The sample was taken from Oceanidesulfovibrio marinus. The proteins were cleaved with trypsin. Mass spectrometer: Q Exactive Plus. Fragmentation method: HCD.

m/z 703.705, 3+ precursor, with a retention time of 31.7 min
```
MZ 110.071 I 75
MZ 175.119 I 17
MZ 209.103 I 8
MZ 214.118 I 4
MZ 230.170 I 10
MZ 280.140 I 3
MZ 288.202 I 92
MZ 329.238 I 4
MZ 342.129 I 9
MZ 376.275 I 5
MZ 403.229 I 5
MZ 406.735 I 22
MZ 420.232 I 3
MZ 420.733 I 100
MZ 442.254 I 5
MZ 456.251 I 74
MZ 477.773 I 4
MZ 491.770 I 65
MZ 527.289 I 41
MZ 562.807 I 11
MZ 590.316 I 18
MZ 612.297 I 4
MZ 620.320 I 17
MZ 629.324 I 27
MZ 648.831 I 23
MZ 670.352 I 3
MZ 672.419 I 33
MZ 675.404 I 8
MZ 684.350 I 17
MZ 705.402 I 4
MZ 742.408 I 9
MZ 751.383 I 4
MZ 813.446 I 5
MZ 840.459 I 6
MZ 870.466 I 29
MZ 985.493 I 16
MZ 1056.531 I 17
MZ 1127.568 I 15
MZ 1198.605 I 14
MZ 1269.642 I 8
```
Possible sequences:
* [TMT6plex]-VC[Carbamidomethyl]TIHAAAADGALPEDIR (0.99)
Mods: a TMT 6/10/11-plex tag on the N-terminus and carbamidomethylation on C2; Matched intensity: 90%; Bonds covered: 14 of 17; Protein: 3,4-dihydroxy-2-butanone 4-phosphate synthase (ribB, A0A6P1ZCE4); Protein positions: 115-132; Taxon: Oceanidesulfovibrio marinus; Measured neutral mass: 2108.093 Da; Stretches of unproven order: C2-T3, I4-H5, P14-E15
Peak assignments: 110.071 [Imm-H]; 175.119 [y1]; 209.103 [internal HA]; 214.118 [internal AAA]; 230.170 [intact tag]; 280.140 [internal HAA]; 288.202 [y2]; 329.238 [b1]; 342.129 [internal PED]; 403.229 [y3]; 420.733 [b5 2+]; 456.251 [b6 2+]; 491.770 [b7 2+]; 527.289 [b8 2+]; 562.807 [b9 2+]; 590.316 [b3]; 612.297 [y5-NH3]; 620.320 [b10 2+]; 629.324 [y5]; 648.831 [b11 2+]; 684.350 [b12 2+]; 742.408 [y6]; 751.383 [y15-H2O 2+]; 813.446 [y7]; 840.459 [b5]; 870.466 [y8]; 985.493 [y9]; 1056.531 [y10]; 1127.568 [y11]; 1198.605 [y12]; 1269.642 [y13]